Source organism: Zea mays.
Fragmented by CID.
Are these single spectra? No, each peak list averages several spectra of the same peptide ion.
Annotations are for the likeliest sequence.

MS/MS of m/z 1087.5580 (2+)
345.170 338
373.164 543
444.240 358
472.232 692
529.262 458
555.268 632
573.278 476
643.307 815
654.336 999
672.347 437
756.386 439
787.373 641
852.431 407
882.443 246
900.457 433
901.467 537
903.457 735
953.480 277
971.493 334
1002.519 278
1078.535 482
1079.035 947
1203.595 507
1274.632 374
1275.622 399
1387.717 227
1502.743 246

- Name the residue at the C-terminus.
  K, that is, lysine.

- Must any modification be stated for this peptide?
  The answer is no.

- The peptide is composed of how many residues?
  21 residues.

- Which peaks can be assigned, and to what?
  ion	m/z
y5	529.262
y6 +N	643.307
y7 +I	756.386
y8 +F	903.457
y9 +V	1002.519
y11 +NS	1203.595
y12 +A	1274.632
y13 +L	1387.717
y14 +D	1502.743
y17(2+) +VTV	901.467
b4	373.164
b5 +V	472.232
b6 +T	573.278
b7 +V	672.347
b8 +D	787.373
b9 +L	900.457
b10 +A	971.493
b6-18	555.268
b7-18	654.336
b9-18	882.443
b10-18	953.480
a4	345.170
a5	444.240
parent-18(2+)	1078.535
parent-17(2+)	1079.035
y12 M+1	1275.622

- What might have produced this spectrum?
  TGDVVTVDLANSVFINHTSGK
Assignment confidence: 0.99

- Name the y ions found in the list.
  y5, y6, y7, y8, y9, y11, y12, y13, y14 and y17.

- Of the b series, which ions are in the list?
  b4, b5, b6, b7, b8, b9 and b10.